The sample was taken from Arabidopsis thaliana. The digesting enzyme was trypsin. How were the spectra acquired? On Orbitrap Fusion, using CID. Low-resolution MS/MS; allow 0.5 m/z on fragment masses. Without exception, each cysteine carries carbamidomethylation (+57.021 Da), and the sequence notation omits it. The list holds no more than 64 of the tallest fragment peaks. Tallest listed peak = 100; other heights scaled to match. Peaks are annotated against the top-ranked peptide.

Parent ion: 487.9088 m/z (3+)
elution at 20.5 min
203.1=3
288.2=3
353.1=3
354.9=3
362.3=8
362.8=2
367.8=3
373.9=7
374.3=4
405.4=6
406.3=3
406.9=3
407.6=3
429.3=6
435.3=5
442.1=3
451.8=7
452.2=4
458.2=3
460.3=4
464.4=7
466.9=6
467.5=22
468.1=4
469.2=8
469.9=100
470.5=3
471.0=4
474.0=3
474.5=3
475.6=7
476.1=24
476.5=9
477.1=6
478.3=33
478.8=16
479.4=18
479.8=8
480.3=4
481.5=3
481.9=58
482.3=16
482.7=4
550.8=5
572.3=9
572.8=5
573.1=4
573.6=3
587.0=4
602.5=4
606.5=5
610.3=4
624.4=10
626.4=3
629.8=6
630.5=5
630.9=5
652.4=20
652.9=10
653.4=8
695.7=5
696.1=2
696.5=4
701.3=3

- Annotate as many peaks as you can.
  y5 = 624.4; y6++ = 362.3; y9++ = 572.3; y10++ = 652.4; b5 = 610.3

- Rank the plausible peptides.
  ASCYKEVGEYKK
Certainty: very strong, 98%
Other possibilities: nothing close